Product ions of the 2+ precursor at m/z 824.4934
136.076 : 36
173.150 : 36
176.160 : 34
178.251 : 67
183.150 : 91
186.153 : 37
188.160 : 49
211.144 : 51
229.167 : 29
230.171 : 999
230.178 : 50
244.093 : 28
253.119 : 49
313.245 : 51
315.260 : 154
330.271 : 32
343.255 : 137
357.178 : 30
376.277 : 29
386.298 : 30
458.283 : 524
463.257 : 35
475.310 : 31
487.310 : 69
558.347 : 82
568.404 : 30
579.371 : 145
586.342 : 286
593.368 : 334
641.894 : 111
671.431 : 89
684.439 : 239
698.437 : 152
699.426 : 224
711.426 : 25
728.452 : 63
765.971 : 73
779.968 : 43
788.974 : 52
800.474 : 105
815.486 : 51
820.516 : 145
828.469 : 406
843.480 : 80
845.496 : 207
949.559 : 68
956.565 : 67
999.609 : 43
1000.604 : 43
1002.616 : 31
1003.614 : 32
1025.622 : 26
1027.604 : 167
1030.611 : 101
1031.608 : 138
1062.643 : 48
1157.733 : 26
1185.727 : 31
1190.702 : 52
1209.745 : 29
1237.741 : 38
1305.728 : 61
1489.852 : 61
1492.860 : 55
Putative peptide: (+229.16)-IDQLEK(+229.16)PIYA
Conf.: confident
Modifications: a TMT 6/10/11-plex tag on the N-terminus and a TMT 6/10/11-plex tag on K6
Formula: C71[13C]8H128N14[15N]2O21
Monoisotopic mass: 1646.9649 Da
Share of listed intensity explained: 68%
Peptide ends: one end was not made by the enzyme
Peaks accounted for:
230.171	whole tag
458.283	b2
828.469	b5
593.368	b6^2
586.342	b3
699.426	b4
315.260	a1
698.437	b8^2
820.516	y5
343.255	b1
641.894	b7^2
800.474	a5
183.150	int PI-CO
671.431	a4
558.347	a3
487.310	int EK(+229.16)
949.559	y6
728.452	int QLEK(+229.16)
1305.728	y9
1190.702	y8
211.144	int PI
815.486	precursor-H2O^2
253.119	y2
1062.643	y7
779.968	b9^2
136.076	imm Y
463.257	y4
1185.727	b6
357.178	int DQL
568.404	int K(+229.16)PI
244.093	int DQ
1157.733	a6

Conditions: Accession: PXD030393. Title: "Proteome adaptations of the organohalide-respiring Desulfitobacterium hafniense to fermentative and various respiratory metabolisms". The sample comes from Desulfitobacterium hafniense DCB-2. Sample conditions: strain: DCB-2; material: cells; extract: OFF-Gel peptide fraction; fraction: 01. Digestion enzyme: trypsin. The peptide ions were fragmented by HCD; the mass spectrometer was Orbitrap Fusion Lumos.